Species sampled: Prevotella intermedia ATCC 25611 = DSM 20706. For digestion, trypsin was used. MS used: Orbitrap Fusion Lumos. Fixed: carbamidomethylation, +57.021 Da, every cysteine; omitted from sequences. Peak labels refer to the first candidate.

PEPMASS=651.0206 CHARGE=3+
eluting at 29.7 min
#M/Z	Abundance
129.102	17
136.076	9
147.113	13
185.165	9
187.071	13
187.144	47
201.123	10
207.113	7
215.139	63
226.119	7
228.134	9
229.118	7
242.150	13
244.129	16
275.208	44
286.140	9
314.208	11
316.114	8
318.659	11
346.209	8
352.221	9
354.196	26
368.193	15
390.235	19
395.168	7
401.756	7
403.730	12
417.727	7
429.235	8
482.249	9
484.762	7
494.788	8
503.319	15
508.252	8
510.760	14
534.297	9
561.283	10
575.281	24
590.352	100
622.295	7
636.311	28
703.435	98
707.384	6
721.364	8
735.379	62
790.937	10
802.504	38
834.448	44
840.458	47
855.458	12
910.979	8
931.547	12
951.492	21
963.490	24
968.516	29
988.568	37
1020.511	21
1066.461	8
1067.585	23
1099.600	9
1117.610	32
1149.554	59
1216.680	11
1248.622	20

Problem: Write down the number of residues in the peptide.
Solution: Number of residues: 17.

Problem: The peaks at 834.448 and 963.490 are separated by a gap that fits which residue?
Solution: The observed gap, 129.042, agrees with the residue mass of glutamate (E), 129.043.

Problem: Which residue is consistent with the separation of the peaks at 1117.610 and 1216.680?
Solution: gap=99.070; residue=valine (V); residue mass=99.068

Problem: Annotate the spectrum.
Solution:
y_1 147.11
y_2 275.21
y_3 390.24
y_4 503.32
y_5 590.35
y_6 703.44
y_6^2+ 352.22
y_7 802.50
y_7^2+ 401.76
y_8 931.55
y_9 988.57
y_9^2+ 494.79
y_10 1117.61
y_11 1216.68
y_14^2+ 790.94
y_15^2+ 855.46
b_2 242.15
b_4 508.25
b_5 636.31
b_5^2+ 318.66
b_6 735.38
b_6^2+ 368.19
b_7 834.45
b_7^2+ 417.73
b_8 963.49
b_8^2+ 482.25
b_9 1020.51
b_9^2+ 510.76
b_10 1149.55
b_10^2+ 575.28
b_11 1248.62
y_1-H2O 129.10
y_10-H2O 1099.60
y_16-NH3^2+ 910.98
a_6 707.38
internal EG 187.07
internal IS 201.12
internal QV 228.13
internal VE 229.12
internal DK 244.13
internal VEG 286.14
internal ISI 314.21
internal EGE 316.11
internal QEH 395.17
internal EVIS 429.24

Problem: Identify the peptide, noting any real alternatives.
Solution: IQEHQVVEGEVISIDKK
Confidence in the match: almost certain
Alternative assignments: n/a

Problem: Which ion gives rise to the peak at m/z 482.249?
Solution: m/z: 482.249 | Ion: b_8^2+ | Description: the first 8 residues (IQEHQVVE), charge 2+